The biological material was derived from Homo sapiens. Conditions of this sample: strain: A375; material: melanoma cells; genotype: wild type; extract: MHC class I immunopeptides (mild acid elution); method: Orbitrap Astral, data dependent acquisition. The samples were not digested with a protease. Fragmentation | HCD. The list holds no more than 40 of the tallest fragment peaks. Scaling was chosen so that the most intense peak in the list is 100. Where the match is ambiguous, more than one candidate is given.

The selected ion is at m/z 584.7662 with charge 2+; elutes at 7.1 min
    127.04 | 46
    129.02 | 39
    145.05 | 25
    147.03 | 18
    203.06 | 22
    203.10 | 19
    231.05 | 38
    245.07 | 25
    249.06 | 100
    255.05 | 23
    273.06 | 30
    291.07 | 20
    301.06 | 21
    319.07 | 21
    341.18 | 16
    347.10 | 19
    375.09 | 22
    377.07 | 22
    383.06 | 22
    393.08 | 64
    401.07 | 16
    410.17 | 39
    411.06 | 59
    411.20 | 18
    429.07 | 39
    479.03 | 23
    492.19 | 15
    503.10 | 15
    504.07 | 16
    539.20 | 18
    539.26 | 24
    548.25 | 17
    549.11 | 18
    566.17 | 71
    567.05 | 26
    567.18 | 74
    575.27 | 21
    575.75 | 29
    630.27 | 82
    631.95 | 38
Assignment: GPQQQPGSEGPS
Assignment confidence: 90%
Chemical formula: C47H73N15O20; Calculated monoisotopic mass: 1167.5156 Da; Protein: Mitochondrial import inner membrane translocase subunit TIM50 (TIMM50, Q3ZCQ8); Precursor neutral mass: 1167.518 Da; Residues whose order the peaks leave open: G1-Q4, P6-G10, P11-S12
Annotation:
- 203.10: y2
- 630.27: y7
- 411.20: b4
- 539.26: b5